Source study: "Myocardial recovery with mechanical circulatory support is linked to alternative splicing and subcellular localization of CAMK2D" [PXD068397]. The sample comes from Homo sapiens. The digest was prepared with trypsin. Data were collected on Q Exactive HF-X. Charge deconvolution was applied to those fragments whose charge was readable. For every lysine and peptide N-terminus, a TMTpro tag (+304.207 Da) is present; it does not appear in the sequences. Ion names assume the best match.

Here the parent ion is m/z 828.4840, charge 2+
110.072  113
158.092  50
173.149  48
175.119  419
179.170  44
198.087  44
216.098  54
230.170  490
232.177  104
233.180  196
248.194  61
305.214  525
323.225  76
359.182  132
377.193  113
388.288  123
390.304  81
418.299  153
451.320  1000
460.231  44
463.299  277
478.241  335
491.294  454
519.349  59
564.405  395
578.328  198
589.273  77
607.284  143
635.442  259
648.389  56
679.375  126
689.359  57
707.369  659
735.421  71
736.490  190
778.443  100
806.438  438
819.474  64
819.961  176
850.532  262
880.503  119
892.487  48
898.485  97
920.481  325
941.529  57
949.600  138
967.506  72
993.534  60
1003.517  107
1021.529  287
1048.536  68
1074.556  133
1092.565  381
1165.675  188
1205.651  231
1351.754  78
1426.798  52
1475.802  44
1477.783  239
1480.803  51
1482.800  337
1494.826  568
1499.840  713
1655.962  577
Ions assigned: y1 at 451.32; y2 at 564.41; y3 at 635.44; y4 at 736.49; y5 at 850.53; y6 at 949.60; y8 at 1165.68; b1 at 491.29; b2 at 578.33; b3 at 707.37; b4 at 806.44; b5 at 920.48; b6 at 1021.53; b7 at 1092.57; b8 at 1205.65; b3-H2O at 689.36; b6-H2O at 1003.52; b7-H2O at 1074.56; a1 at 463.30; a3 at 679.38; a4 at 778.44; a5 at 892.49; a6 at 993.53; precursor-H2O 2+ at 819.47; precursor at 1655.96; int NT-H2O at 198.09; int NT at 216.10; tag ion at 305.21
First choice: WSEVNTAIK 0.99
Formula: C63[13C]14H124N14[15N]4O21
Monoisotopic mass: 1654.9540 Da
Mass error: -0.3 ppm
Share of listed intensity explained: 57%
Backbone bonds with an ion: 8 of 8
Protein match: Ribose-5-phosphate isomerase (RPIA, P49247)
Taxon: Homo sapiens